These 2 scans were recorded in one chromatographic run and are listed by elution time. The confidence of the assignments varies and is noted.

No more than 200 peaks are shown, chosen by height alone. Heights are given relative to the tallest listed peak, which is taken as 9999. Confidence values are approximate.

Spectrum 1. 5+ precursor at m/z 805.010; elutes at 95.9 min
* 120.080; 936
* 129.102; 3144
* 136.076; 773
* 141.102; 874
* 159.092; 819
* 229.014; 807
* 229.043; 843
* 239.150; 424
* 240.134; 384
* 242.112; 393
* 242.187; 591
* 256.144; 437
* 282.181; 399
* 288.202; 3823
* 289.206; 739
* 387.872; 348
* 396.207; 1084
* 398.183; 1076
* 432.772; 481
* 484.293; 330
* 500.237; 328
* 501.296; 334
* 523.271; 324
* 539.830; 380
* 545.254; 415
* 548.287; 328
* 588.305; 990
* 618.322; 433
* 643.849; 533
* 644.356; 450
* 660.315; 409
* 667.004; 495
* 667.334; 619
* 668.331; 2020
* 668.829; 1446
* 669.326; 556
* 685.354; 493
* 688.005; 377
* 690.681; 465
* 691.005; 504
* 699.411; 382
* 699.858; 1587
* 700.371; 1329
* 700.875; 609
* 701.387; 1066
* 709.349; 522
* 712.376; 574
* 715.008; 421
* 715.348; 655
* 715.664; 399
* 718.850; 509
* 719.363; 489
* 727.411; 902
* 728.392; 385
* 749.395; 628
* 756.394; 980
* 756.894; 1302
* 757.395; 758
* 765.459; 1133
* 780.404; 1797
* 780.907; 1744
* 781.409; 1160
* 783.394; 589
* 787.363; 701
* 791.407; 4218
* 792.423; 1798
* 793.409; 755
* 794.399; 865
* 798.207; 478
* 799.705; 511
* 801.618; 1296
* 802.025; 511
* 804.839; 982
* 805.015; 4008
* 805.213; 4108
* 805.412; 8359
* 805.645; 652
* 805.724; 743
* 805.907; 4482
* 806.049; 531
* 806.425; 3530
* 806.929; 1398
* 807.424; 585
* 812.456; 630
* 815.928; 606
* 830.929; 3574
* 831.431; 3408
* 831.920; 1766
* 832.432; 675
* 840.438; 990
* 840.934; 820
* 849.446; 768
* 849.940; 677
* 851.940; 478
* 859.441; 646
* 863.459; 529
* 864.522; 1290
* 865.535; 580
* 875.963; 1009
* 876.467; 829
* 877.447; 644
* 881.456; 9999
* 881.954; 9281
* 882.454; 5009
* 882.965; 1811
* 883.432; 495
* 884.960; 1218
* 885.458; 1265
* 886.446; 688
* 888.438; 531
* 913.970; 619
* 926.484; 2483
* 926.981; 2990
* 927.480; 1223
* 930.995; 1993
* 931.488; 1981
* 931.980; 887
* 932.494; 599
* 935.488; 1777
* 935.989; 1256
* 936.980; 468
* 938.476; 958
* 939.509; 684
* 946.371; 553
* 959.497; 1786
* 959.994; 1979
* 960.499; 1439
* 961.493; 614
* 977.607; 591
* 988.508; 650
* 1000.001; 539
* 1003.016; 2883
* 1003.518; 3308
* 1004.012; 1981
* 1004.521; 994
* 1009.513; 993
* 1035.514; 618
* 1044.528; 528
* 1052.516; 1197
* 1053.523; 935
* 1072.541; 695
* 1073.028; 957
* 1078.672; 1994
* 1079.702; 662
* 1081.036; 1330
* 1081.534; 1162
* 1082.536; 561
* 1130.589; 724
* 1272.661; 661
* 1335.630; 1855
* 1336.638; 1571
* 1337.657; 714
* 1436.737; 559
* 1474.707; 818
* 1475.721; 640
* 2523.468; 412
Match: KLTTPTYGDLNH[Carbamidomethyl]LVSATM[Oxidation]SGVTTC[Carbamidomethyl]LRFPGQLNADLR, probability 0.20; KLTTPTYGD[Carbamidomethyl]LNHLVSATM[Oxidation]SGVTTC[Carbamidomethyl]LRFPGQLNADLR, probability 0.10
Too few site-determining ions to place the modification firmly.
Annotated peaks for the leading candidate:
y15 2+	881.46
y15 2+ 13C	881.95
y15 2+ 13C2	882.45
y2	288.20
y14 2+	830.93
y14 2+ 13C	831.43
y18 2+ 13C	1003.52
b17-H2O 2+ 13C	926.98
y18 2+	1003.02
b17-H2O 2+	926.48
y16 2+	931.00
y18 2+ 13C2	1004.01
y17 2+ 13C	959.99
y13 2+	780.40
y17 2+	959.50
b17 2+	935.49
y13 2+ 13C	780.91
b12 2+	699.86
y17 2+ 13C2	960.50
b20 2+	1081.04
b13 2+ 13C	756.89
b16 2+ 13C	885.46
b17 2+ 13C	935.99
b17-H2O 2+ 13C2	927.48
b16 2+	884.96
b19 2+	1052.52
b20 2+ 13C	1081.53
y13 2+ 13C2	781.41
y6	701.39
b16-H2O 2+	875.96
y18 2+ 13C3	1004.52
y5	588.31
b15-H2O 2+	840.44
b13 2+	756.39
imm. F	120.08
b16-H2O 2+ 13C	876.47
b15-H2O 2+ 13C	840.93
imm. Y	136.08
b15 2+	849.45
b13 2+ 13C2	757.40
y2 13C	289.21
y10	1130.59
b15 2+ 13C	849.94
b2	242.19
b18-H2O 2+	1000.00
y11 2+	643.85
y11 2+ 13C	644.36

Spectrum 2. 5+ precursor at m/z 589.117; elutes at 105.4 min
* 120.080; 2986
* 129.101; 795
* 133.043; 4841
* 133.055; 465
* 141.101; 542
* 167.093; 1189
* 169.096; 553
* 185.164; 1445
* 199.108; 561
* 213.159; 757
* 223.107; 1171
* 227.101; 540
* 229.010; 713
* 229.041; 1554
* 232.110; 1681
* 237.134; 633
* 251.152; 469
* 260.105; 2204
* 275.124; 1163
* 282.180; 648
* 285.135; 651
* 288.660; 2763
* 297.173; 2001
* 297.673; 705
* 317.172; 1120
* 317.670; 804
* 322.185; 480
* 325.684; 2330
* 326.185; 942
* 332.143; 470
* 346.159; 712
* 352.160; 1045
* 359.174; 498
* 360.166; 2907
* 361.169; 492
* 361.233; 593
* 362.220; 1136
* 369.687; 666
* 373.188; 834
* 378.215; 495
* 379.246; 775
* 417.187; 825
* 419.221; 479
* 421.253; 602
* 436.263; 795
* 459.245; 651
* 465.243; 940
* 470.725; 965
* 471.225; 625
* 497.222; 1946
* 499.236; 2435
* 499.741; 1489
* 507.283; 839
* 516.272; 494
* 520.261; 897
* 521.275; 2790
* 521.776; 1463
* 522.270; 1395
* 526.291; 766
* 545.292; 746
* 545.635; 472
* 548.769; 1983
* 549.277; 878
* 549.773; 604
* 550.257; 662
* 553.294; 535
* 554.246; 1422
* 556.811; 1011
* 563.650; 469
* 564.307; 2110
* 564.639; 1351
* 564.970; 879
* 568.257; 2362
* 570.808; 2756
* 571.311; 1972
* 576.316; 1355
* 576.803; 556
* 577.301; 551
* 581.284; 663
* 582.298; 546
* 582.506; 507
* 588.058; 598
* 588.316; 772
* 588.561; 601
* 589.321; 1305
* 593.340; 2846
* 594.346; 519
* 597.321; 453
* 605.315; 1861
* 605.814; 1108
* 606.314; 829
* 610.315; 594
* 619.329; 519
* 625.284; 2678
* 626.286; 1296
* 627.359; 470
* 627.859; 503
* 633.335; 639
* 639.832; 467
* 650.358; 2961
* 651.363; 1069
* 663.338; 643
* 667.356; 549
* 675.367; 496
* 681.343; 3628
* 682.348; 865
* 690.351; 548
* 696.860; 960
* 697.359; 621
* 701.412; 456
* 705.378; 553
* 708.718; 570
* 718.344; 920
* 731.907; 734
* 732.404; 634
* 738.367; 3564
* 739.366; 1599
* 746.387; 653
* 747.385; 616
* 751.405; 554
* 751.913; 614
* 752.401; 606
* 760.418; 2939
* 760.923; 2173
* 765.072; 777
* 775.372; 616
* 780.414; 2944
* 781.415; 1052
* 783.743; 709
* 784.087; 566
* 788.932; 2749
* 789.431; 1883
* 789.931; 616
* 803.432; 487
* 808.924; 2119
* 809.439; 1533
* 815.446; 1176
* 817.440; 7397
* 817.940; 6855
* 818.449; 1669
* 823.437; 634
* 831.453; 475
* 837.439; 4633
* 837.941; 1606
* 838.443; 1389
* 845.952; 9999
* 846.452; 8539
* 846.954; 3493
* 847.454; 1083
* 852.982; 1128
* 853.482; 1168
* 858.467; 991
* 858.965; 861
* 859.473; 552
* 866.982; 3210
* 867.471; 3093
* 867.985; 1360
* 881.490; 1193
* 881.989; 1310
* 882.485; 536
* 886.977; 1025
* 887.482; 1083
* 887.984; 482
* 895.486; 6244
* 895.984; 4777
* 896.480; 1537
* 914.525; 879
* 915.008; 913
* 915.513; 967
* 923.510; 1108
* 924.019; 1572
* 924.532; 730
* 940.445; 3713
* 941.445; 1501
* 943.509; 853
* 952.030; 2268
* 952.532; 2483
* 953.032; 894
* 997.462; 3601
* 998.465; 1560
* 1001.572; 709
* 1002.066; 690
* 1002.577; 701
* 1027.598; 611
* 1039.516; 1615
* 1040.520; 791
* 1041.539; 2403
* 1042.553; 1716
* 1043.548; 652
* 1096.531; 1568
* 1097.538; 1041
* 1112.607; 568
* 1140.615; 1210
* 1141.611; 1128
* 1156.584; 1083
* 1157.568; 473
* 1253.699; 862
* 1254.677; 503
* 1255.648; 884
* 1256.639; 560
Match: KLH[Carbamidomethyl]VDPENFRLLGNVLVC[Carbamidomethyl]VLAHHFG, probability 0.25; KLHVD[Carbamidomethyl]PENFRLLGNVLVC[Carbamidomethyl]VLAHHFG, probability 0.15; KLHVDPE[Carbamidomethyl]NFRLLGNVLVC[Carbamidomethyl]VLAHHFG, probability 0.10; K[Carbamidomethyl]LHVDPENFRLLGNVLVC[Carbamidomethyl]VLAHHFG, probability 0.05
Too few site-determining ions to place the modification firmly.
Annotated peaks for the leading candidate:
b14 2+	845.95
b14 2+ 13C	846.45
b15 2+	895.49
imm. C(cam)	133.04
b15 2+ 13C	895.98
b14-NH3 2+	837.44
y8	940.45
y6	681.34
b14 2+ 13C2	846.95
imm. F	120.08
b5	650.36
y7	780.41
b12 2+	760.42
y3	360.17
b13 2+	788.93
b16 2+ 13C	952.53
y5	568.26
b5 2+	325.68
b16 2+	952.03
b12 2+ 13C	760.92
b14 3+	564.31
y4	497.22
b13 2+ 13C	789.43
y9	1039.52
b14-NH3 2+ 13C	837.94
b15 2+ 13C2	896.48
y8 13C	941.45
b14-NH3 2+ 13C2	838.44
b14 3+ 13C	564.64
y2	223.11
b5-NH3 2+	317.17
b15-NH3 2+ 13C	887.48
b14 2+ 13C3	847.45
b5 13C	651.36
y7 13C	781.42
b15-NH3 2+	886.98
y8 2+	470.73
b5 2+ 13C	326.19
y9 2+	520.26
b16 2+ 13C2	953.03
b14 3+ 13C2	564.97
y6 13C	682.35
b16-NH3 2+	943.51
b12 3+	507.28
internal LVC[Carbamidomethyl]	373.19
b3	436.26
y9 13C	1040.52
b13 3+	526.29
internal AHH	346.16
b17 2+	1001.57
b17 2+ 13C	1002.07
internal LAHH	459.25
b5-NH3	633.34
y8 2+ 13C	471.23
b13 2+ 13C2	789.93
b12-NH3 2+	751.91
internal VLAH	421.25
y10 2+	576.80
b12-H2O 2+	751.41
y10 2+ 13C	577.30
internal VC[Carbamidomethyl]V	359.17
y3 13C	361.17
b15-NH3 2+ 13C2	887.98
internal LAH	322.19
b15 3+	597.32

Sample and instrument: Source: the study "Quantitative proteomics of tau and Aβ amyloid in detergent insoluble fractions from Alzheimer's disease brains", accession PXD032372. Origin (species): Homo sapiens. Sample conditions: material: frontal cortex; clinical group: Alzheimer's disease. The protein sample was treated with Lys-N for digestion. Which instrument and fragmentation? Orbitrap Eclipse and HCD.